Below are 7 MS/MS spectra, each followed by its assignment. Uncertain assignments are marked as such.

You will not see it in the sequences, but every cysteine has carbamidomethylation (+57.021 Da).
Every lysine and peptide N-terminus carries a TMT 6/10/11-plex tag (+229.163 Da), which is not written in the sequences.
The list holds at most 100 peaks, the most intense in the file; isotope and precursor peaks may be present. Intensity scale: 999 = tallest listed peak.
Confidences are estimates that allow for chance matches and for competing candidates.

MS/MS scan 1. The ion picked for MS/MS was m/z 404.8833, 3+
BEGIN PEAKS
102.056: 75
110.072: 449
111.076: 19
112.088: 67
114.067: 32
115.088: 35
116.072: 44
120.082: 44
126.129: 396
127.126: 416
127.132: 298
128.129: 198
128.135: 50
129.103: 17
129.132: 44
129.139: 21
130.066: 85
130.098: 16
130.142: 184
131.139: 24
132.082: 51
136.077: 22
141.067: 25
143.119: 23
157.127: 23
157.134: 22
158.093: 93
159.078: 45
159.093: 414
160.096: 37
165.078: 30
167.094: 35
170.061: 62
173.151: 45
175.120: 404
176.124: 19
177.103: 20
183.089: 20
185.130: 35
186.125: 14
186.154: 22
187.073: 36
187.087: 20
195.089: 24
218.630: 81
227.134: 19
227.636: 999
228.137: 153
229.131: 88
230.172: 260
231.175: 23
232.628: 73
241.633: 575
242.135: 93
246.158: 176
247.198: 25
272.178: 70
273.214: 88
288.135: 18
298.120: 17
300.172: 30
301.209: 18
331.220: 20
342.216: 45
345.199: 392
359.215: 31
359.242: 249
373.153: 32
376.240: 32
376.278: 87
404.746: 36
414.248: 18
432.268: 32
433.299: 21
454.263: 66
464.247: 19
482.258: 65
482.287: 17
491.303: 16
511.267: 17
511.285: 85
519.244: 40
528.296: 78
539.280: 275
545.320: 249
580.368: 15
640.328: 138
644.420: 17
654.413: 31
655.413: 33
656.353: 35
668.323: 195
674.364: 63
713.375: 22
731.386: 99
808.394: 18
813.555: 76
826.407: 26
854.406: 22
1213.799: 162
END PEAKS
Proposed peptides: {"DHGEWLAR": "98%"}
Molecular formula: C51[13C]4H82N15[15N]O15
Source protein: Cystathionine beta-lyase (metC, Q0KBN9)
Location: 125-132
Observed mass: 1211.628 Da
Labelled peaks: 102.056 immonium E, 110.072 immonium H, 111.076 immonium H isotope, 112.088 immonium R-NH3, 126.129 reporter, 127.126 reporter, 127.132 reporter, 128.129 reporter, 128.135 reporter, 129.132 reporter, 129.139 reporter, 130.142 reporter, 131.139 reporter, 157.134 int. LA-CO, 158.093 y1-NH3+, 159.078 int. GE-CO, 159.093 immonium W, 160.096 immonium W isotope, 167.094 int. HG-CO, 175.120 y1+, 176.124 y1+ isotope, 185.130 int. LA, 187.073 int. GE, 195.089 int. HG, 229.131 y2-NH3+, 230.172 intact tag, 231.175 intact tag isotope, 232.628 b2-H2O++, 241.633 b2++, 242.135 b2++ isotope, 246.158 y2+, 272.178 int. WL-CO, 300.172 int. WL, 342.216 y3-NH3+, 345.199 b1+, 359.242 y3+, 373.153 int. GEW, 454.263 a2+, 464.247 b2-H2O+, 482.258 b2+, 511.285 a3+, 528.296 y4-NH3+, 539.280 b3+, 545.320 y4+, 640.328 a4+, 656.353 y5-H2O+, 668.323 b4+, 674.364 y5+, 713.375 y6-H2O+, 731.386 y6+, 826.407 a5+, 854.406 b5+

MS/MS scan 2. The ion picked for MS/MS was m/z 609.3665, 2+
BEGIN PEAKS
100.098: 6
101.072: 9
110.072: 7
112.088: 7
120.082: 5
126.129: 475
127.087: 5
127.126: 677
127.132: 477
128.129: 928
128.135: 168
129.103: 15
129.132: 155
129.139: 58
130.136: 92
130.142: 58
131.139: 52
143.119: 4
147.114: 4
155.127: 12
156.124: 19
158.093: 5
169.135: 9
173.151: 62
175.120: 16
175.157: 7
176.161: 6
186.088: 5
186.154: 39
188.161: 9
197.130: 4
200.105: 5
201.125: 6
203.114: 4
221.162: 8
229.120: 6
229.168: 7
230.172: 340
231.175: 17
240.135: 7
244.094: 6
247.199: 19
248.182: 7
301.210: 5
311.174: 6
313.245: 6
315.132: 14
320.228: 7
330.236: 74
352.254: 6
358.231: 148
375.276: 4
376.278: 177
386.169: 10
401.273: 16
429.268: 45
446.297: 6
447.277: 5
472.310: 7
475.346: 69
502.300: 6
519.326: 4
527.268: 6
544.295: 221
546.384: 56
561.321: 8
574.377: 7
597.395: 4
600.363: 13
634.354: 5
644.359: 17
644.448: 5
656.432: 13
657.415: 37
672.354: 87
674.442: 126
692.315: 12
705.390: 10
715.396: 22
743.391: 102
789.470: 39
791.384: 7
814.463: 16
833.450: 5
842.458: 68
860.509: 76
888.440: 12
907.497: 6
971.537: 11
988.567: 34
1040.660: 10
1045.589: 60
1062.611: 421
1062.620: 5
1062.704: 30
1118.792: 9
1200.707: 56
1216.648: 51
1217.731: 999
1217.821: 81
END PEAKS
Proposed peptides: {"QADQAVK": "98%"}
Molecular formula: C47[13C]8H94N12[15N]2O16
Source protein: DUF2059 domain-containing protein (H16_A0790, Q0KDI4)
Location: 43-49
Observed mass: 1216.718 Da
Labelled peaks: 101.072 immonium Q, 126.129 reporter, 127.126 reporter, 127.132 reporter, 128.129 reporter, 128.135 reporter, 129.132 reporter, 129.139 reporter, 130.136 reporter, 130.142 reporter, 131.139 reporter, 230.172 intact tag, 231.175 intact tag isotope, 315.132 int. ADQ, 330.236 a1+, 358.231 b1+, 376.278 y1+, 386.169 int. ADQA, 401.273 a2+, 429.268 b2+, 475.346 y2+, 527.268 b3-NH3+, 544.295 b3+, 546.384 y3+, 600.363 prec-H2O++, 644.359 a4+, 656.432 y4-H2O+, 657.415 y4-NH3+, 672.354 b4+, 674.442 y4+, 715.396 a5+, 743.391 b5+, 789.470 y5+, 814.463 a6+, 842.458 b6+, 860.509 y6+, 1217.731 prec+

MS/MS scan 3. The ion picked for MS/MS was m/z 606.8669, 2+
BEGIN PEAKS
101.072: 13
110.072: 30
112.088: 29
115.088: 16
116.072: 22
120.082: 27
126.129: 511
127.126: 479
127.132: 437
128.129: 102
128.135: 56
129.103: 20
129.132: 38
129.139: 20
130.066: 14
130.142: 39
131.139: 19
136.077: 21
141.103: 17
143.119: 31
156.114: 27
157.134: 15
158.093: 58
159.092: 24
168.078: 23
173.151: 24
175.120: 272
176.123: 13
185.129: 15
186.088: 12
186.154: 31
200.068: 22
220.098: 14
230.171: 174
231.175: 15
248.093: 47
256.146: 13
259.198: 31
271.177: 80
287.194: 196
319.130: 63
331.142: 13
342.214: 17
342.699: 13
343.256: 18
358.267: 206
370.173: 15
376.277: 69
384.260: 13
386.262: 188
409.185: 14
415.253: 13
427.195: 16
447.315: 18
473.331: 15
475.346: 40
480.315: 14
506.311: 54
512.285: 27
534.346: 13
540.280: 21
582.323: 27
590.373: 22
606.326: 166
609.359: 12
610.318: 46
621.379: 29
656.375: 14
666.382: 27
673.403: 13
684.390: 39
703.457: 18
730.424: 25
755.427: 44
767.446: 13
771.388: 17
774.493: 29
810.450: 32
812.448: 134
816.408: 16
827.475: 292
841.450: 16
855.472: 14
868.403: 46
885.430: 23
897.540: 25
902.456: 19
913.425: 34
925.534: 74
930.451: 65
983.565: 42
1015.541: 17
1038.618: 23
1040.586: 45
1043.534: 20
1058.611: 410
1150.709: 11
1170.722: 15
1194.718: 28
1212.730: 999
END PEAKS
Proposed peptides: {"GVPGSGAGILR": "99%"}
Molecular formula: C50[13C]4H94N15[15N]O15
Source protein: NAD-glutamate dehydrogenase (gudB, Q0KBX7)
Location: 255-265
Observed mass: 1211.719 Da
Labelled peaks: 112.088 immonium R-NH3, 126.129 reporter, 127.126 reporter, 127.132 reporter, 128.129 reporter, 128.135 reporter, 129.132 reporter, 129.139 reporter, 130.142 reporter, 131.139 reporter, 158.093 y1-NH3+, 175.120 y1+, 176.123 y1+ isotope, 186.088 int. GAG, 230.171 intact tag, 231.175 intact tag isotope, 259.198 a1+, 271.177 y2-NH3+, 287.194 b1+, 358.267 a2+, 370.173 int. PGSGA, 384.260 y3-NH3+, 386.262 b2+, 427.195 int. PGSGAG, 609.359 b5-H2O+, 656.375 y7-NH3+, 666.382 b6-H2O+, 673.403 y7+, 684.390 b6+, 730.424 y8+, 755.427 b7+, 810.450 y9-NH3+, 812.448 b8+, 827.475 y9+, 897.540 a9+, 925.534 b9+, 1038.618 b10+, 1212.730 prec+

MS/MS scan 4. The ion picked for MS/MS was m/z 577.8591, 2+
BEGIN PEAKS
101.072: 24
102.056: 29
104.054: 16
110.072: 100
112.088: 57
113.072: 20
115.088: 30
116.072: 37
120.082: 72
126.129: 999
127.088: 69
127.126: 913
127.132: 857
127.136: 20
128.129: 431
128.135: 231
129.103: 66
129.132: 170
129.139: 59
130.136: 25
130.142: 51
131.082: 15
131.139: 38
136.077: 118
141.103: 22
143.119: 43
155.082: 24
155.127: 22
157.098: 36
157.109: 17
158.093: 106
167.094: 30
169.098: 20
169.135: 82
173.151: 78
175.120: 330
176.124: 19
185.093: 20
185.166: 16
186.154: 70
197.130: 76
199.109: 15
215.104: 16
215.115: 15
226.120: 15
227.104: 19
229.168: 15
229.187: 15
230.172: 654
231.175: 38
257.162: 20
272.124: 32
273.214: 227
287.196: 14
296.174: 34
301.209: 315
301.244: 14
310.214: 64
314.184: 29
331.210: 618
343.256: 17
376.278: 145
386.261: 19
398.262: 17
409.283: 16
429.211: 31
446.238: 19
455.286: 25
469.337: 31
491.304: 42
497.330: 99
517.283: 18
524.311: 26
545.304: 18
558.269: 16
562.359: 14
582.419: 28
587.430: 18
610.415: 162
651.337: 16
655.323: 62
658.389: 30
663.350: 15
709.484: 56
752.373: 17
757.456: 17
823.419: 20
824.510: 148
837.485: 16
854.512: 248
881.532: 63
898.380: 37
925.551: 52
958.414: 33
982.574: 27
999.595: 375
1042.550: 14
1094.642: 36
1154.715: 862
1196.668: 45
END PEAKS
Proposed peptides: {"APVLVDGVR": "99%"}
Molecular formula: C49[13C]4H92N13[15N]O14
Source protein: Alanine racemase (alr, Q0K9V9)
Location: 288-296
Observed mass: 1153.704 Da
Labelled peaks: 112.088 immonium R-NH3, 126.129 reporter, 127.126 reporter, 127.132 reporter, 127.136 reporter, 128.129 reporter, 128.135 reporter, 129.132 reporter, 129.139 reporter, 130.136 reporter, 130.142 reporter, 131.139 reporter, 157.109 y1-H2O+, 158.093 y1-NH3+, 175.120 y1+, 176.124 y1+ isotope, 230.172 intact tag, 231.175 intact tag isotope, 257.162 y2-NH3+, 272.124 int. VDG, 273.214 a1+, 301.209 b1+, 310.214 int. PVL, 314.184 y3-NH3+, 331.210 y3+, 398.262 b2+, 409.283 int. PVLV, 429.211 y4-NH3+, 446.238 y4+, 469.337 a3+, 497.330 b3+, 524.311 int. PVLVD, 545.304 y5+, 582.419 a4+, 610.415 b4+, 658.389 y6+, 709.484 b5+, 757.456 y7+, 824.510 b6+, 837.485 y8-NH3+, 854.512 y8+, 881.532 b7+, 1154.715 prec+

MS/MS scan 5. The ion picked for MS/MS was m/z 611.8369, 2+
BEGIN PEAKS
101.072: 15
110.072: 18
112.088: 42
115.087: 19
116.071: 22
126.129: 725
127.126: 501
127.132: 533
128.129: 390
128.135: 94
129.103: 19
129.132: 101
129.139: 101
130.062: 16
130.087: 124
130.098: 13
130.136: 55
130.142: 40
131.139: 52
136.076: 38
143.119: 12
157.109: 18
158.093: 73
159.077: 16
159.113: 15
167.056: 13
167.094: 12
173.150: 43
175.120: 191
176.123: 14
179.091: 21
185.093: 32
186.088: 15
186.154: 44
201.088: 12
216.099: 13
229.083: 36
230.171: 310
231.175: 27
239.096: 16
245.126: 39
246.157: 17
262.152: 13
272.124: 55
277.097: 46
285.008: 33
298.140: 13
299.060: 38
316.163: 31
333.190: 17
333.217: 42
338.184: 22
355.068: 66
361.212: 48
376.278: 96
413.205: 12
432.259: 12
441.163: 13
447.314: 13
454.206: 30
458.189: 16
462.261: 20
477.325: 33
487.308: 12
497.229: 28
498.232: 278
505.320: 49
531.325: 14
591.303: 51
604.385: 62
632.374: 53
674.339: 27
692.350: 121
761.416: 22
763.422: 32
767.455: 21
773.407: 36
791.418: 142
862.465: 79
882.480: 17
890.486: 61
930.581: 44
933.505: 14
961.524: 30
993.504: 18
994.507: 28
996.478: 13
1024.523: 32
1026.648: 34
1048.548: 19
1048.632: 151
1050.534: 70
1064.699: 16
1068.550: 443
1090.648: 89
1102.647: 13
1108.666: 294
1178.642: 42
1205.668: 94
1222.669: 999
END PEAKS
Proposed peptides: {"MTETVVASR": "99%"}
Molecular formula: C48[13C]4H92N13[15N]O17S
Source protein: Phosphoribosylformylglycinamidine synthase (purL, Q0KBH8)
Location: 144-152
Observed mass: 1221.659 Da
Labelled peaks: 112.088 immonium R-NH3, 126.129 reporter, 127.126 reporter, 127.132 reporter, 128.129 reporter, 128.135 reporter, 129.132 reporter, 129.139 reporter, 130.136 reporter, 130.142 reporter, 131.139 reporter, 157.109 y1-H2O+, 158.093 y1-NH3+, 175.120 y1+, 176.123 y1+ isotope, 230.171 intact tag, 231.175 intact tag isotope, 245.126 y2-NH3+, 262.152 y2+, 316.163 y3-NH3+, 333.190 y3+, 333.217 a1+, 361.212 b1+, 432.259 y4+, 462.261 b2+, 531.325 y5+, 591.303 b3+, 632.374 y6+, 674.339 b4-H2O+, 692.350 b4+, 761.416 y7+, 763.422 a5+, 773.407 b5-H2O+, 791.418 b5+, 862.465 y8+, 890.486 b6+, 961.524 b7+, 1048.548 b8+, 1222.669 prec+

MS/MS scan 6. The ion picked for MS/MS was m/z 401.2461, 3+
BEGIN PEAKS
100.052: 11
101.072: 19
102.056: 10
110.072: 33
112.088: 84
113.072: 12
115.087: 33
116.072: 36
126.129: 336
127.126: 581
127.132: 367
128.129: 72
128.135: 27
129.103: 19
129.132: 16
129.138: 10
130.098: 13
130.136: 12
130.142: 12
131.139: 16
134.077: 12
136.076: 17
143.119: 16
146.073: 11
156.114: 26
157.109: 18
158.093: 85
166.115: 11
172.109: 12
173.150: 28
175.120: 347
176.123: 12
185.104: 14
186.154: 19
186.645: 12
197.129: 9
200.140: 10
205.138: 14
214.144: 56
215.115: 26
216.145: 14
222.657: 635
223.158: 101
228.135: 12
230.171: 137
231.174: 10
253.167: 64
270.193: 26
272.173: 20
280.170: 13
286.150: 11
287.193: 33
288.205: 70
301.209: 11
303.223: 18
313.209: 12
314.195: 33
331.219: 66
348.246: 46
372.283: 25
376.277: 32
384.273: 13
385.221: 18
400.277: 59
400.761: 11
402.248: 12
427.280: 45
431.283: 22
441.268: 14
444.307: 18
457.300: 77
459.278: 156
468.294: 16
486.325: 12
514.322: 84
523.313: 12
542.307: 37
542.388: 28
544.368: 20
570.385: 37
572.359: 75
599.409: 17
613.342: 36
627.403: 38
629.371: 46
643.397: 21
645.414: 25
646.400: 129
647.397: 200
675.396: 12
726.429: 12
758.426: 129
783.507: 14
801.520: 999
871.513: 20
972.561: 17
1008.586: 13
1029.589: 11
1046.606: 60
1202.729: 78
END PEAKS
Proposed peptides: {"TQLADLRR": "98%"}
Molecular formula: C48[13C]4H93N16[15N]O15
Source protein: Pyridoxine/pyridoxamine 5'-phosphate oxidase (pdxH, Q0K7Z0)
Location: 2-9
Observed mass: 1200.716 Da
Labelled peaks: 101.072 immonium Q, 112.088 immonium R-NH3, 126.129 reporter, 127.126 reporter, 127.132 reporter, 128.129 reporter, 128.135 reporter, 129.132 reporter, 129.138 reporter, 130.136 reporter, 130.142 reporter, 131.139 reporter, 157.109 y1-H2O+, 158.093 y1-NH3+, 166.115 y2++, 175.120 y1+, 176.123 y1+ isotope, 214.144 y3-NH3++, 222.657 y3++, 223.158 y3++ isotope, 230.171 intact tag, 231.174 intact tag isotope, 280.170 y4++, 303.223 a1+, 313.209 y2-H2O+, 314.195 y2-NH3+, 331.219 b1+, 385.221 int. DLR, 427.280 y3-NH3+, 431.283 a2+, 441.268 b2-H2O+, 444.307 y3+, 459.278 b2+, 542.307 y4-NH3+, 544.368 a3+, 572.359 b3+, 613.342 y5-NH3+, 643.397 b4+, 726.429 y6-NH3+, 758.426 b5+, 871.513 b6+

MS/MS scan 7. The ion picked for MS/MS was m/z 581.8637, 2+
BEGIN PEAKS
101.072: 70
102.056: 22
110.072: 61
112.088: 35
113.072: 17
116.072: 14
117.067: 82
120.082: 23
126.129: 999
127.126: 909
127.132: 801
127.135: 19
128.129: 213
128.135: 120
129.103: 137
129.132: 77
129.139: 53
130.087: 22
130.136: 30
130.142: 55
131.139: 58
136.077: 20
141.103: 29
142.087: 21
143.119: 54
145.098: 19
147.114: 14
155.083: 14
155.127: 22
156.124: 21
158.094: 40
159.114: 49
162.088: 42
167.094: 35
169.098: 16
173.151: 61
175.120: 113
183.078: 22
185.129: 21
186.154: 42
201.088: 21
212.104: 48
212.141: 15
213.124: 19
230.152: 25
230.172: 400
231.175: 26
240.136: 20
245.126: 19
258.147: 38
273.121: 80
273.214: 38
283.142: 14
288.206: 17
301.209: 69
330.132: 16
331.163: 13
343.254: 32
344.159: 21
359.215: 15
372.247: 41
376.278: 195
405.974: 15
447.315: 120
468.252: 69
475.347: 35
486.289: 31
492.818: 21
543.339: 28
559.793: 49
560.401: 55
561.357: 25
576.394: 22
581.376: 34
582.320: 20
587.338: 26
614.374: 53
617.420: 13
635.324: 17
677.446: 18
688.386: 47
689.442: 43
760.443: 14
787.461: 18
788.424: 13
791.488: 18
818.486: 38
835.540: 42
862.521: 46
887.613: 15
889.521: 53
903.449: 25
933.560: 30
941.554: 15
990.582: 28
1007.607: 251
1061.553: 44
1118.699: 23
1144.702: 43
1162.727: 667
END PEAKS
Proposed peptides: {"AANTTVK": "75%"}
Observed mass: 1161.713 Da
Labelled peaks: 126.129 reporter, 127.126 reporter, 127.132 reporter, 127.135 reporter, 128.129 reporter, 128.135 reporter, 129.132 reporter, 129.139 reporter, 130.136 reporter, 130.142 reporter, 131.139 reporter, 230.172 intact tag, 231.175 intact tag isotope, 273.214 a1+, 301.209 b1+, 372.247 b2+, 376.278 y1+, 475.347 y2+, 486.289 b3+, 576.394 y3+, 587.338 b4+, 677.446 y4+, 688.386 b5+, 787.461 b6+, 791.488 y5+, 862.521 y6+, 1162.727 prec+

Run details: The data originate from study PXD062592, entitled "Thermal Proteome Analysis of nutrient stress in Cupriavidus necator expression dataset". Sample from Cupriavidus necator H16. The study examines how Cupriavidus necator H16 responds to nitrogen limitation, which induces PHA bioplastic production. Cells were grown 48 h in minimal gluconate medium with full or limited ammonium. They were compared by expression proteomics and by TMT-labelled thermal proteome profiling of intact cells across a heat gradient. Protease for the digest: trypsin. Measurements were performed with Q Exactive as the instrument. Where isotope peaks gave a fragment's charge, it was converted to its singly charged m/z.